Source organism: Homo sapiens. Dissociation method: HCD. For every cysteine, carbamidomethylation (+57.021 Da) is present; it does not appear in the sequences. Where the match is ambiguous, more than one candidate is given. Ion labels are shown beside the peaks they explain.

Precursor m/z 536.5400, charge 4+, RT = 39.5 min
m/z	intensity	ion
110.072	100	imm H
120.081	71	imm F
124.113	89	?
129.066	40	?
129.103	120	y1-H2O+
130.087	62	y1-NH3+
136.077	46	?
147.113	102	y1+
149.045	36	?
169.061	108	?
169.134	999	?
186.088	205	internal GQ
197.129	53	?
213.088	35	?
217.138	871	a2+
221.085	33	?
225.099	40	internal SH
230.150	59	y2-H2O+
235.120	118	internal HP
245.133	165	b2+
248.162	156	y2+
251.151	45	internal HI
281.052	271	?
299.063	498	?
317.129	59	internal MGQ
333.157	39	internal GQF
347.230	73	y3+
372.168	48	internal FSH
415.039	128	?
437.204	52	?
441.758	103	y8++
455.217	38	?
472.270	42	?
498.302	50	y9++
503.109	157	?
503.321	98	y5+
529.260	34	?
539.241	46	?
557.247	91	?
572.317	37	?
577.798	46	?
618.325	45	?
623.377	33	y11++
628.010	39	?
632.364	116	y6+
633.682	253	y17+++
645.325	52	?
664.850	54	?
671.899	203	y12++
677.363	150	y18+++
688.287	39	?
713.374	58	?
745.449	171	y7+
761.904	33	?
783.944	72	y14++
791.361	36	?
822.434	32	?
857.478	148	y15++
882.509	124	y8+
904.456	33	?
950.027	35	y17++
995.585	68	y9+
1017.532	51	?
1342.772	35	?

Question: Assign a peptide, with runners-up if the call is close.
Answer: IMGQFSHPHILHLEGVVTK, high

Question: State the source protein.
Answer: Ephrin type-A receptor 1 (EPHA1, P21709), residues 676 to 694.